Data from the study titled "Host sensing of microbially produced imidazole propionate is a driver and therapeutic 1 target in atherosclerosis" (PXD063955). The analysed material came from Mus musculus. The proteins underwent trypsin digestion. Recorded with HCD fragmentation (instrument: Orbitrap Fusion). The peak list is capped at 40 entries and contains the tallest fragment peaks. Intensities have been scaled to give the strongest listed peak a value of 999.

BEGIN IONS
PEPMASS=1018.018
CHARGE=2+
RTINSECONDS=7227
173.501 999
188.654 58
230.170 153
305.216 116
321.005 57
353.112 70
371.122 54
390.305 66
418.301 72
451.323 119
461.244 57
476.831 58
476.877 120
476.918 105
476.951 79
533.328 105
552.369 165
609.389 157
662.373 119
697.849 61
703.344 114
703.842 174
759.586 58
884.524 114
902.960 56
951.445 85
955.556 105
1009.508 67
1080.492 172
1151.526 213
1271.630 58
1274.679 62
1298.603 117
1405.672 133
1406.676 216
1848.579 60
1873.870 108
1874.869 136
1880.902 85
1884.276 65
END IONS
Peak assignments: intact tag (305.216); a1 (390.305); b1 (418.301); y1 (451.323); b2 (533.328); y2 (552.369); y3 (609.389); b3 (662.373); y5 (884.524); b5 (951.445); y6 (955.556); prec-NH3²⁺ (1009.508); b6 (1080.492); b7 (1151.526); b8 (1298.603)
Sequence: (tmtpro)-LDEC(cam)EEAFQGTK(tmtpro) (prob. 99%)
Formula: C75[13C]14H141N17[15N]4O30S | Cleavages seen: 10 of 11 | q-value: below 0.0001 | Species: Mus musculus | Residues the ladder does not order: C4-E5